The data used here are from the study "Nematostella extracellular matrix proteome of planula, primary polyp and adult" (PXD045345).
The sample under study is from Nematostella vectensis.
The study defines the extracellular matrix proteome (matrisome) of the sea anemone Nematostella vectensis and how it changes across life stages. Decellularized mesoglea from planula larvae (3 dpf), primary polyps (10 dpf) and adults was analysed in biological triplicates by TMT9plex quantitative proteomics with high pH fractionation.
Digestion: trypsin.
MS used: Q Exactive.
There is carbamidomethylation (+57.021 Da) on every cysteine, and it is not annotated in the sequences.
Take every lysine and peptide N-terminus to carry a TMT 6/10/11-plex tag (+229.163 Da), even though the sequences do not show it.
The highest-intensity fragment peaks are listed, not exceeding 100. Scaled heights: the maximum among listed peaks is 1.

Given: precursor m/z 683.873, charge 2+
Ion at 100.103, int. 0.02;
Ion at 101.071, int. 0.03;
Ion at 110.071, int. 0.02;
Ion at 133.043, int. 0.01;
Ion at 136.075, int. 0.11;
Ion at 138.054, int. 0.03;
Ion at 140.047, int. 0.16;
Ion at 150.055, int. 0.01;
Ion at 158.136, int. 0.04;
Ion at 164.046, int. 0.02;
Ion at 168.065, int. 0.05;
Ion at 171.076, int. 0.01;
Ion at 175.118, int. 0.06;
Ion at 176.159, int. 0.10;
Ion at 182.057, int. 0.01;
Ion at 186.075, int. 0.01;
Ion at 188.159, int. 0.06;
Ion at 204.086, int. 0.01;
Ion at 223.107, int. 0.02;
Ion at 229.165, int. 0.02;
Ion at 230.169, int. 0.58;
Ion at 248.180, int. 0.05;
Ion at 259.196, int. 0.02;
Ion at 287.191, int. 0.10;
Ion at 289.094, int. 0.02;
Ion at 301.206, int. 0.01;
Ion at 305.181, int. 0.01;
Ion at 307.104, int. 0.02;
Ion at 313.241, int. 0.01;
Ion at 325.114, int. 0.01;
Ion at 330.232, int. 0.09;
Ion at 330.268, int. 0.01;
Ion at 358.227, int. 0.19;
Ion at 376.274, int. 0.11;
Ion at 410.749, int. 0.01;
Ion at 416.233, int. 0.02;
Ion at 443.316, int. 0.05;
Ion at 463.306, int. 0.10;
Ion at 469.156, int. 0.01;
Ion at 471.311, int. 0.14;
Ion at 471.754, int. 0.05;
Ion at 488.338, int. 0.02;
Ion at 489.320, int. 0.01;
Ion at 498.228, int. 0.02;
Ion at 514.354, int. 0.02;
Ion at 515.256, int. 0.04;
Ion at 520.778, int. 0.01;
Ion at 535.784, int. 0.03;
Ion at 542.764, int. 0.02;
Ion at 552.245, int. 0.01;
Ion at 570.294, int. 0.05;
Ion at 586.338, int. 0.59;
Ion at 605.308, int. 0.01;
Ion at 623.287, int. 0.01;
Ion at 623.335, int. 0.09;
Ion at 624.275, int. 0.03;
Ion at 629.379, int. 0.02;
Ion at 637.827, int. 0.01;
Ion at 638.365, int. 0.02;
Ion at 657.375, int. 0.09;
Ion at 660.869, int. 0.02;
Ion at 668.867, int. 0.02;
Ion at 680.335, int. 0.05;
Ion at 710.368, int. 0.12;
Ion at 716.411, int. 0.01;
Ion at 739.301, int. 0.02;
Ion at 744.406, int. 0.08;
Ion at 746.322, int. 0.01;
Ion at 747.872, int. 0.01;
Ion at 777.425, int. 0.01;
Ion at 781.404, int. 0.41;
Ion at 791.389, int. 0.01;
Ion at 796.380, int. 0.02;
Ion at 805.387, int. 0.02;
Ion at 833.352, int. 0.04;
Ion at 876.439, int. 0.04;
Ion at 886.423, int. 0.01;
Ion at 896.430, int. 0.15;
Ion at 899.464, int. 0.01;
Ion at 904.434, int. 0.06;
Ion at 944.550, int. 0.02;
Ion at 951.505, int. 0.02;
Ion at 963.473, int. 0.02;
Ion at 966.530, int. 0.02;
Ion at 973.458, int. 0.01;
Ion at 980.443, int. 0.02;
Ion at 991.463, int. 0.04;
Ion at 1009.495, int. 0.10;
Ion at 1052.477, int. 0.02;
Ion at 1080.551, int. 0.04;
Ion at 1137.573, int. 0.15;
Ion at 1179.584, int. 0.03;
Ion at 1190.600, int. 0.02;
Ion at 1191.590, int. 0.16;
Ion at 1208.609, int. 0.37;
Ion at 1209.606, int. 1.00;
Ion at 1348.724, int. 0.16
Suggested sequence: GALDASCSK (very high)
Intensity explained: 47%; Cleavages seen: 8 of 8; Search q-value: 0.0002; Source protein: Laminin EGF-like domain-containing protein (NEMVEDRAFT_v1g109158, A7S8P3); Protein positions: 7-15
Peak assignments:
  133.043 imm C(cam)
  230.169 tag ion
  259.196 a(1)
  287.191 b(1)
  330.232 a(2)
  358.227 b(2)
  376.274 y(1)
  443.316 a(3)
  463.306 y(2)
  471.311 b(3)
  586.338 b(4)
  623.335 y(3)
  629.379 a(5)
  657.375 b(5)
  710.368 y(4)
  716.411 a(6)
  744.406 b(6)
  781.404 y(5)
  876.439 a(7)
  886.423 b(7)-H2O
  896.430 y(6)
  904.434 b(7)
  963.473 a(8)
  973.458 b(8)-H2O
  991.463 b(8)
  1080.551 y(8)